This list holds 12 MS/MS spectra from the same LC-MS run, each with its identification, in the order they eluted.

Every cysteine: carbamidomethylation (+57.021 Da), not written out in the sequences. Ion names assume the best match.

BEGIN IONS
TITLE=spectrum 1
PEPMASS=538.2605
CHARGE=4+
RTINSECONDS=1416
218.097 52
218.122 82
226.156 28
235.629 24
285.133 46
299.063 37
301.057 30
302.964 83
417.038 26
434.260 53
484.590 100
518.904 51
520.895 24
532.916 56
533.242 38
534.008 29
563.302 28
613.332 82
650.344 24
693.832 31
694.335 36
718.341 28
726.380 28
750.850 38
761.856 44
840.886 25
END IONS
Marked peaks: 235.629: b4++, 434.260: y4+, 534.008: precursor-NH3++++, 563.302: y5+, 693.832: b14++, 694.335: b14++ 13C, 718.341: y14++, 750.850: b15++, 761.856: y15++, 840.886: y17++
Leading candidate: GKFHSASASRNEGGNSESSLK (very likely)
Modifications: none
Mass error: -0.9 ppm
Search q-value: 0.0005
Taxon: Homo sapiens
Precursor neutral mass: 2149.013 Da

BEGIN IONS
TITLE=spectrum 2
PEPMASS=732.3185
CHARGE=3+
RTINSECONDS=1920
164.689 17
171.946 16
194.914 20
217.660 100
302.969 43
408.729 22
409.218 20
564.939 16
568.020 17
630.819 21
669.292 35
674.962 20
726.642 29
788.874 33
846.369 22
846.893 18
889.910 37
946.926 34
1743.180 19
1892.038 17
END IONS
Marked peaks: 408.729: y7++, 630.819: y12++, 726.642: precursor-NH3+++, 788.874: y15++, 889.910: y17++, 946.926: y18++
Leading candidate: [Acetyl]-MENSDSNDKGSGDQSAAQRR (very likely)
Modifications: acetylation on the N-terminus
Mass error: +1.4 ppm
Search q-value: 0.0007
Taxon: Homo sapiens
Precursor neutral mass: 2193.934 Da

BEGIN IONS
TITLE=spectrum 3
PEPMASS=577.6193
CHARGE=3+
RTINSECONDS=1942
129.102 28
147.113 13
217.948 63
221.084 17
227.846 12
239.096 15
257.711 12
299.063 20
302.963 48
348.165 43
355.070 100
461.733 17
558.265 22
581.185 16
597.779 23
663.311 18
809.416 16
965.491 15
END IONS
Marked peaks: 129.102: y1-H2O+, 147.113: y1+, 348.165: b7++, 461.733: b10++, 558.265: b6+, 597.779: b13++, 663.311: b14++, 809.416: y7+, 965.491: y9+
Leading candidate: SRADAGHAGVSANMMKK (very likely)
Modifications: none
Mass error: +0.5 ppm
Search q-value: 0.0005
Taxon: Homo sapiens
Precursor neutral mass: 1729.836 Da

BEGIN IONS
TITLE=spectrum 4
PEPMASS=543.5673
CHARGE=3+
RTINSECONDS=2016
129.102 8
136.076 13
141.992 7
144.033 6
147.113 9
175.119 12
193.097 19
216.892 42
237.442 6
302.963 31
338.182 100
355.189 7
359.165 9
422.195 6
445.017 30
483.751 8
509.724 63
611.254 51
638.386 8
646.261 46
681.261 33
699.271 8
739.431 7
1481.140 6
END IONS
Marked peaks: 136.076: immonium Y, 175.119: y1+, 338.182: y2+, 359.165: b3+, 509.724: y7++, 611.254: b5+, 646.261: b10++, 681.261: y5-H2O+, 699.271: y5+
Leading candidate: SRDHDYRDMDYR (very likely)
Modifications: none
Mass error: +0.2 ppm
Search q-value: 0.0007
Taxon: Homo sapiens
Precursor neutral mass: 1627.680 Da

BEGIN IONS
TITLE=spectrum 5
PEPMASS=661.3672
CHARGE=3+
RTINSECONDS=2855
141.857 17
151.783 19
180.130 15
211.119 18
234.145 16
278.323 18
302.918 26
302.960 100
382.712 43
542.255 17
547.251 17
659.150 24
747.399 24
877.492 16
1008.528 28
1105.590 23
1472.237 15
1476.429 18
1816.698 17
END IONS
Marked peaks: 211.119: b2-NH3+, 234.145: y2+, 382.712: b7++, 747.399: y7+, 877.492: b8+, 1008.528: b9+, 1105.590: y10+
Leading candidate: ARAHSIQIMKVEEIAASK (very likely)
Modifications: none
Mass error: +1.0 ppm
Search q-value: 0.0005
Taxon: Homo sapiens
Precursor neutral mass: 1981.080 Da

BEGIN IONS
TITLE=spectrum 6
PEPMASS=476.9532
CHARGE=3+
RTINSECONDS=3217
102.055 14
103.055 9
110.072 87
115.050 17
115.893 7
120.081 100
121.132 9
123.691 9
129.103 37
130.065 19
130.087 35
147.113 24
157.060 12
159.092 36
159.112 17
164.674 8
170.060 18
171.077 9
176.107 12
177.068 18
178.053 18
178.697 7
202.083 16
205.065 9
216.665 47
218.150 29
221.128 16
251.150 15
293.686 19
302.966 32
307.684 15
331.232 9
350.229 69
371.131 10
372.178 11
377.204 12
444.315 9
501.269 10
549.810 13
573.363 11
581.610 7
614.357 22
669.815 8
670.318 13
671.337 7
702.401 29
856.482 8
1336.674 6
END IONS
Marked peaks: 102.055: immonium E, 129.103: y1-H2O+, 130.087: y1-NH3+, 147.113: y1+, 218.150: y2+, 307.684: b5++, 331.232: y3+, 372.178: internal-IEE, 444.315: y4+, 501.269: b4+, 549.810: b9++, 573.363: y5+, 614.357: b5+, 702.401: y6+, 856.482: b7+
Leading candidate: SRKELIEELIAK (near certain)
Modifications: none
Mass error: +2.1 ppm
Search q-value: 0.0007
Taxon: Homo sapiens
Precursor neutral mass: 1427.838 Da

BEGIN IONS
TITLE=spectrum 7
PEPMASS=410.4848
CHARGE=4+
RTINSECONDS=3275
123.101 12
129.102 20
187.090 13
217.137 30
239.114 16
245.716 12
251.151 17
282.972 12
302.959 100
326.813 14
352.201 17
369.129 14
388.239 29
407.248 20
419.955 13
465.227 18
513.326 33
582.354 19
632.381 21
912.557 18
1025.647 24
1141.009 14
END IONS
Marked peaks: 129.102: y1-H2O+, 388.239: y11+++, 407.248: y8++, 513.326: y10++, 632.381: y12++, 912.557: y9+, 1025.647: y10+
Leading candidate: MMLTHLVVRPGLGSK (very likely)
Modifications: none
Mass error: -0.5 ppm
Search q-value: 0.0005
Precursor neutral mass: 1637.910 Da

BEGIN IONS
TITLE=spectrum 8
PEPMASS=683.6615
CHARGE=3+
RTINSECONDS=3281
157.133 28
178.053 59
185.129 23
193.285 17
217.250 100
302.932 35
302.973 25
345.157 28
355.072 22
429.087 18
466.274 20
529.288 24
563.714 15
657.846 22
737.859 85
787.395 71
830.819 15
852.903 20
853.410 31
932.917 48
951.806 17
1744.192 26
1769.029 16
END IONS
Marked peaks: 157.133: a2+, 185.129: b2+, 345.157: b3+, 529.288: y10++, 657.846: y13++, 737.859: y14++, 787.395: y15++, 852.903: y16++, 853.410: y16++ 13C, 932.917: y17++
Leading candidate: ALCMVCGAEIRAPSADTAR (very likely)
Modifications: only the fixed ones
Mass error: +1.2 ppm
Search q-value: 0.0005
Taxon: Homo sapiens
Precursor neutral mass: 2047.963 Da

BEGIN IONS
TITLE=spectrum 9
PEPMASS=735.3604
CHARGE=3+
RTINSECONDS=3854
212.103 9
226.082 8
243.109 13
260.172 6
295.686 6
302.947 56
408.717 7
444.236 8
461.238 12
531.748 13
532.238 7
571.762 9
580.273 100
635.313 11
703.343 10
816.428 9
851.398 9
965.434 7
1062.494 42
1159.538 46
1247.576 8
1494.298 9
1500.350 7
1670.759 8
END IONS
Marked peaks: 212.103: internal-PN, 226.082: b2-NH3+, 243.109: b2+, 461.238: internal-PTVY, 531.748: y9++, 571.762: y10-NH3++, 580.273: y10++, 635.313: y5+, 703.343: b6+, 816.428: b7+, 851.398: y7+, 965.434: y8+, 1062.494: y9+, 1159.538: y10+
Leading candidate: NQPTVYIAASPPNTDELMSR (very likely)
Modifications: none
Mass error: +0.7 ppm
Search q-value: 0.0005
Taxon: Homo sapiens
Precursor neutral mass: 2203.059 Da

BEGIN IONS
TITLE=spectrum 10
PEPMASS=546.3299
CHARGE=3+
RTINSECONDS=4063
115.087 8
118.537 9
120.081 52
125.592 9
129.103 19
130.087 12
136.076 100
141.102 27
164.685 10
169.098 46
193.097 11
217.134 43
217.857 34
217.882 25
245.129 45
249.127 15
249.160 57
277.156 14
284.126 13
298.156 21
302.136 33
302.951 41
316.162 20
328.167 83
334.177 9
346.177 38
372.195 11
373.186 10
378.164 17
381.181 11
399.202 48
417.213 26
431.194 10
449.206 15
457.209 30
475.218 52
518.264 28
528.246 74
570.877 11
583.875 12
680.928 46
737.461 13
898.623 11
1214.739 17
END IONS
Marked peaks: 129.103: y1-H2O+, 130.087: y1-NH3+, 136.076: immonium Y, 249.160: a2+, 277.156: b2+, 316.162: b3-H2O+, 334.177: b3+, 570.877: y9++, 680.928: y11++, 737.461: y12++, 898.623: y7+
Leading candidate: YLGYLEQLLRLKK (very likely)
Modifications: none
Mass error: -2.0 ppm
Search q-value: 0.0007
Taxon: Bos taurus
Precursor neutral mass: 1635.968 Da

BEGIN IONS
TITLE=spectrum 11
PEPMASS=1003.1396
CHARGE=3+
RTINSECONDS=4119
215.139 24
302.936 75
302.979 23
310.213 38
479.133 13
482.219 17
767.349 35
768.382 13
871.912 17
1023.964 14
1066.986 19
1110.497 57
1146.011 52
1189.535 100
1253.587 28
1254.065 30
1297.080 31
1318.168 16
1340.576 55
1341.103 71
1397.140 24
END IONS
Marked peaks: 215.139: b2+, 310.213: b3-H2O+, 482.219: y3+, 767.349: y6+, 871.912: y14++, 1066.986: y18++, 1110.497: y19++, 1146.011: y20++, 1189.535: y21++, 1297.080: y23++, 1340.576: y24++, 1397.140: y25++
Leading candidate: ITLSSQSASSSSEEGYLERIDGLDFCR (very likely)
Modifications: only the fixed ones
Mass error: +3.1 ppm
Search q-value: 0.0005
Taxon: Homo sapiens
Precursor neutral mass: 3006.397 Da

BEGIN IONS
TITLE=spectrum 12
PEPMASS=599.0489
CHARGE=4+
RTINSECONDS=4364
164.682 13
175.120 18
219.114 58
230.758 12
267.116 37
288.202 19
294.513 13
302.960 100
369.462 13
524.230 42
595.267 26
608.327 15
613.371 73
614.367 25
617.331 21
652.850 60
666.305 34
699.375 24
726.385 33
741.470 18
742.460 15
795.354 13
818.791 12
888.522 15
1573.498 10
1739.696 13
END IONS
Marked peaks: 175.120: y1+, 524.230: y4+, 595.267: y5+, 608.327: b11-H2O++, 617.331: b11++, 652.850: b12++, 666.305: y6+, 726.385: b13++, 795.354: y7+
Leading candidate: VLDPSHRDISLAFFEAASMMR (very likely)
Modifications: none
Mass error: -0.1 ppm
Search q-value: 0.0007
Taxon: Homo sapiens
Precursor neutral mass: 2392.166 Da

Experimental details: The sample originates from Homo sapiens. Affinity purification–mass spectrometry to identify interaction partners of the histone acetyltransferase KAT6A. FLAG-HA-tagged wild-type KAT6A, a winged helix WH1 KQ-AA DNA-binding mutant and a FLAG-HA-GFP control were stably expressed in HEK293 cells and immunoprecipitated, in biological triplicates. Whole cell NP-40 extracts; FLAG M2 agarose immunoprecipitation; on-bead trypsin digestion after reduction/alkylation; nanoLC C18 25 cm, 50-min gradient; Q Exactive HF data-dependent top10 acquisition, label free. Recorded for this sample: strain: HEK293; material: cells; extract: FLAG immunoprecipitation. Digestion was done with trypsin. Data were collected with HCD fragmentation on Q Exactive HF.